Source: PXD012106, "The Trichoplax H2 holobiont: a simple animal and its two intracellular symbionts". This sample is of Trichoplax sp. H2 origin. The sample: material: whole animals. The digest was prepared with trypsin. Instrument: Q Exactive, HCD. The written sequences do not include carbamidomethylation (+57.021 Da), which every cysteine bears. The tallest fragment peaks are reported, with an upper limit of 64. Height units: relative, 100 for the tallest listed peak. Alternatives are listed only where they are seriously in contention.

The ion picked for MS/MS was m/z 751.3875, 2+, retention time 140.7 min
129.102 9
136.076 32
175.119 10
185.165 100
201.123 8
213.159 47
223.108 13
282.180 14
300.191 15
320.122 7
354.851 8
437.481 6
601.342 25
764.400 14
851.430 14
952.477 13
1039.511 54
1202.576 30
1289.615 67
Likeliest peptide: VISYSTSYNQAIR, 99%
Intensity explained: 91%
Cleavages seen: 8 of 12
Stretches of unproven order: V1-I2, N9-I12
Peak assignments:
- a2, 185.165
- y11, 1289.615
- y9, 1039.511
- b2, 213.159
- imm Y, 136.076
- y10, 1202.576
- y5, 601.342
- b3, 300.191
- b3-H2O, 282.180
- y7, 851.430
- y6, 764.400
- y8, 952.477
- y1, 175.119
- int IS, 201.123